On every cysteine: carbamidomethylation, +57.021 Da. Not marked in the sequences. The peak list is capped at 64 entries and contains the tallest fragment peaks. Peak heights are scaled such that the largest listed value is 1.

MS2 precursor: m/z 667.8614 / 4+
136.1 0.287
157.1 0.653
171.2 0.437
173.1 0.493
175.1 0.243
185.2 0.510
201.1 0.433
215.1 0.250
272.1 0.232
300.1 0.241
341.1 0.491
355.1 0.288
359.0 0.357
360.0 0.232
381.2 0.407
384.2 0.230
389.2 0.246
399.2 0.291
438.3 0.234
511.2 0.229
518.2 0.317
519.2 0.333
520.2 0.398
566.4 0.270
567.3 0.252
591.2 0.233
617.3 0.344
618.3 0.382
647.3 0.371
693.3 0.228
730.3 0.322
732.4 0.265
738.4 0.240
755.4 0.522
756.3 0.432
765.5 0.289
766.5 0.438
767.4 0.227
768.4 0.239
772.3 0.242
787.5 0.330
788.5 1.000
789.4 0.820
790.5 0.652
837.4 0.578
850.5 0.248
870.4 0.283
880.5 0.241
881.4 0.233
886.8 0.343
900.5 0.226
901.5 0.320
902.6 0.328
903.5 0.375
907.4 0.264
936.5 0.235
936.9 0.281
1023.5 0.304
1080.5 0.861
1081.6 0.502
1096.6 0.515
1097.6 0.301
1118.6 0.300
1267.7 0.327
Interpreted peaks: y5 at 511.2 | y7 at 755.4 | y10 at 1023.5 | y11 at 1080.5 | y16²⁺ at 837.4 | y17²⁺ at 886.8 | y18²⁺ at 936.9 | b2 at 185.2 | b4 at 399.2 | b18²⁺ at 900.5 | y7-NH3 at 738.4 | b4-H2O at 381.2 | a2 at 157.1 | y11 M+1 at 1081.6
Peptide: ALITVAIDVVNQDHVGPGNPFGAHVK
Est. probability: 90%
Not ruled out: -
Modified residues: none; Error: +1.2 ppm; Explained intensity: 26%; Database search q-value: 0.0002; Protein: Carboxymuconolactone decarboxylase (Tery_5022, Q10UZ0); Position in protein: 47-72

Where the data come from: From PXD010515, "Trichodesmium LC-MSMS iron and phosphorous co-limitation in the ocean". The sample material stems from Trichodesmium erythraeum IMS101. Sample details: strain: IMS101. Proteins were cut into peptides with trypsin. Source instrument: Orbitrap Fusion. Expect fragment mass errors of up to 0.5 m/z.